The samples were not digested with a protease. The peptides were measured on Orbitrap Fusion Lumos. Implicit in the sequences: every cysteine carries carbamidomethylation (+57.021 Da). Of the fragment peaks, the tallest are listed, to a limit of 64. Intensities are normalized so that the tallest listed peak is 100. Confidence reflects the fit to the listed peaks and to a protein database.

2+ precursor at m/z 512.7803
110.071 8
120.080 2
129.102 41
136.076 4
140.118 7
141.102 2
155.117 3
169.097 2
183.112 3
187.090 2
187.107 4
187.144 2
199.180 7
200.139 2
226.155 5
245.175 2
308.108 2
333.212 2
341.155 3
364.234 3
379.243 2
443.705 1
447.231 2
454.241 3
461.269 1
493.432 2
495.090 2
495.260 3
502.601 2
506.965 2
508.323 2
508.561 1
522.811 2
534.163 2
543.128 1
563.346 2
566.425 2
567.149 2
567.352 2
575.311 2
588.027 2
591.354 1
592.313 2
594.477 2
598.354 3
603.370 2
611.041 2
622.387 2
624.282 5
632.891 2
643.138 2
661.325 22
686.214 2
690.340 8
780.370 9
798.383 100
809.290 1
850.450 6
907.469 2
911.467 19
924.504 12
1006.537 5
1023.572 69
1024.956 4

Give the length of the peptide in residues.
9 amino acid residues.

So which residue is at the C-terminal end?
V = valine.

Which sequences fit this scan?
LLHSRNEGV
Confidence: 99%

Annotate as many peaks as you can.
110.071 (Imm-H), 199.180 (a2+), 364.234 (b3+), 447.231 (y8-H2O++), 454.241 (b8++), 661.325 (y6+), 780.370 (y7-H2O+), 798.383 (y7+), 850.450 (b7+), 907.469 (b8+), 911.467 (y8+)

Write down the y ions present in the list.
y6, y7 and y8.

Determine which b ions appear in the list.
b3, b7 and b8.